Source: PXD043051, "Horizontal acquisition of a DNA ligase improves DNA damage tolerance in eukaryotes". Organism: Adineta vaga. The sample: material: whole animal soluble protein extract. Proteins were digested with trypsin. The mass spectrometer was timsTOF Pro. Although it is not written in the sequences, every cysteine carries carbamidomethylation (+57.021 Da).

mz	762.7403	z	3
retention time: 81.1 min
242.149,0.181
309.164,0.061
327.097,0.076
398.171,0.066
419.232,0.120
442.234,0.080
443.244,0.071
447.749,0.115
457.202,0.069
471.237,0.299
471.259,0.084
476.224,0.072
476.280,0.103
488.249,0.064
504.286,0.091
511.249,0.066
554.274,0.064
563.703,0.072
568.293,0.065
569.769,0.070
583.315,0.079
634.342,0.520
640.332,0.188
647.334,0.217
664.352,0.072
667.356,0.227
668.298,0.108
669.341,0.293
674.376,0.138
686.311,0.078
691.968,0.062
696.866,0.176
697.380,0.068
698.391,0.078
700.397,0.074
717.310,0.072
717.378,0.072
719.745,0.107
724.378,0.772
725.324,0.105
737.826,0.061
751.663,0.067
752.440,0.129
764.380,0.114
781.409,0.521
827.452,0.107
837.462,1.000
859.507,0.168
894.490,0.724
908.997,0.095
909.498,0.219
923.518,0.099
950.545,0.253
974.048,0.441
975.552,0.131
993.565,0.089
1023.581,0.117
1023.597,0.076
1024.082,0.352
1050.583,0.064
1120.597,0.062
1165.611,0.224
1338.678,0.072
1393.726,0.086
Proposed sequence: IHGYPVGILGNN(deam)GVLFSESALK, near certain, 98%
Elemental formula: C105H164N26O31
Theoretical neutral mass: 2285.2056 Da
Mass error: -2.8 ppm
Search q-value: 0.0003
Labelled peaks:
242.149,0.181 <unassigned>
309.164,0.061 <y_6-NH3++>
327.097,0.076 <unassigned>
398.171,0.066 <unassigned>
419.232,0.120 <b_8++>
442.234,0.080 <unassigned>
443.244,0.071 <unassigned>
447.749,0.115 <y_8++>
457.202,0.069 <unassigned>
471.237,0.299 <b_4>
471.259,0.084 <unassigned>
476.224,0.072 <unassigned>
476.280,0.103 <unassigned>
488.249,0.064 <unassigned>
504.286,0.091 <b_10++>
511.249,0.066 <unassigned>
554.274,0.064 <unassigned>
563.703,0.072 <unassigned>
568.293,0.065 <b_5>
569.769,0.070 <unassigned>
583.315,0.079 <unassigned>
634.342,0.520 <y_6>
640.332,0.188 <y_12++>
647.334,0.217 <b_13++>
664.352,0.072 <unassigned>
667.356,0.227 <b_6>
668.298,0.108 <unassigned>
669.341,0.293 <unassigned>
674.376,0.138 <unassigned>
686.311,0.078 <unassigned>
691.968,0.062 <unassigned>
696.866,0.176 <b_14++>
697.380,0.068 <unassigned>
698.391,0.078 <unassigned>
700.397,0.074 <unassigned>
717.310,0.072 <unassigned>
717.378,0.072 <unassigned>
719.745,0.107 <unassigned>
724.378,0.772 <b_7>
725.324,0.105 <unassigned>
737.826,0.061 <unassigned>
751.663,0.067 <unassigned>
752.440,0.129 <unassigned>
764.380,0.114 <y_7-NH3>
781.409,0.521 <y_7>
827.452,0.107 <unassigned>
837.462,1.000 <b_8>
859.507,0.168 <unassigned>
894.490,0.724 <y_8>
908.997,0.095 <unassigned>
909.498,0.219 <unassigned>
923.518,0.099 <unassigned>
950.545,0.253 <b_9>
974.048,0.441 <unassigned>
975.552,0.131 <y_9-H2O>
993.565,0.089 <y_9>
1023.581,0.117 <unassigned>
1023.597,0.076 <unassigned>
1024.082,0.352 <unassigned>
1050.583,0.064 <y_10>
1120.597,0.062 <unassigned>
1165.611,0.224 <y_11>
1338.678,0.072 <unassigned>
1393.726,0.086 <unassigned>